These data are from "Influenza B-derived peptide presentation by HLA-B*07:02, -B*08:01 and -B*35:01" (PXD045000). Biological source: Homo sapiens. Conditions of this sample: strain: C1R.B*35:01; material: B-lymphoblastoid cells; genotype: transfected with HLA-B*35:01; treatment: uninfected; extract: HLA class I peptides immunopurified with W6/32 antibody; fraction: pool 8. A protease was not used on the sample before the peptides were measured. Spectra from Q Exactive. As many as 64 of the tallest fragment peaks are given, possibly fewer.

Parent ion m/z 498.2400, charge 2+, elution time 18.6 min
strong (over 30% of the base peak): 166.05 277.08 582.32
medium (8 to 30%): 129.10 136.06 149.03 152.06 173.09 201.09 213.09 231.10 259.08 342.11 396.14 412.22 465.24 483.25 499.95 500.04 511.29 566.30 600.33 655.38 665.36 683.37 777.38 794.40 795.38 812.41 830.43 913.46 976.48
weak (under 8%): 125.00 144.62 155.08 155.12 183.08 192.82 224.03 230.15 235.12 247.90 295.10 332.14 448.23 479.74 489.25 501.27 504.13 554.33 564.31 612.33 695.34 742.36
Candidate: EATKAVTEM(ox)
Estimated confidence: 99%
Formula: C40H70N10O17S | Mass error: +1.3 ppm | Bond coverage: 5 of 8 | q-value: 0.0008 | Neutral mass: 994.465 Da | Stretches of unproven order: E1-A2, T3-A5
Peak annotations: y1 at 166.05 | y2-H2O at 277.08 | b6-H2O at 582.32 | b5-H2O at 483.25 | y3 at 396.14 | b8-H2O at 812.41 | b7-H2O at 683.37 | b6 at 600.33 | b8 at 830.43 | y2-CH4SO at 231.10 | a2 at 173.09 | y7-H2O at 777.38 | b4-H2O at 412.22 | b2 at 201.09 | y2 at 295.10 | int(TK) at 230.15 | b5 at 501.27 | b2-H2O at 183.08